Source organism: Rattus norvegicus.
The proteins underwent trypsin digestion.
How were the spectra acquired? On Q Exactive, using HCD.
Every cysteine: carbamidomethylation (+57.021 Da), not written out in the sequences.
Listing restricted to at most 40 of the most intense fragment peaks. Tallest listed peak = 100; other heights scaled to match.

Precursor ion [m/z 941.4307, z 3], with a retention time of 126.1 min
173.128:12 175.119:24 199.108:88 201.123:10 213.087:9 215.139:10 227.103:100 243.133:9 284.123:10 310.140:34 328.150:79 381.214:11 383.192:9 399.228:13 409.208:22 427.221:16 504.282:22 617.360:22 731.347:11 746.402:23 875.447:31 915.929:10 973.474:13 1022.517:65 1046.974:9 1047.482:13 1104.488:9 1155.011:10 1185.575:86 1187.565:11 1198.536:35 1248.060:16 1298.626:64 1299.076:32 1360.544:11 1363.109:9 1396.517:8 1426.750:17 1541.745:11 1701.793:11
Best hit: PETVSTDFDECDKLYFEELSLER
Chance of being right: 99%
Alternative assignments: nothing close
Modifications: only the fixed ones
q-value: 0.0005
Measured neutral mass: 2821.270 Da
Peptide ends: one end was not made by the enzyme
Stretches of unproven order: F8-D9, C11-D12, K13-L14, S20-E22
Ions assigned:
- 173.128: int TV-CO
- 175.119: y1
- 199.108: a2
- 201.123: int TV
- 215.139: int EL-CO
- 227.103: b2
- 243.133: int EL
- 310.140: b3-H2O
- 328.150: b3
- 399.228: y3-H2O
- 409.208: b4-H2O
- 427.221: b4
- 504.282: y4
- 617.360: y5
- 746.402: y6
- 875.447: y7
- 915.929: y14^2
- 1022.517: y8
- 1046.974: y16^2
- 1047.482: y16^2 isotope
- 1104.488: y17^2
- 1155.011: y18^2
- 1185.575: y9
- 1198.536: y19^2
- 1248.060: y20^2
- 1363.109: y22^2
- 1396.517: b12
- 1426.750: y11
- 1701.793: y13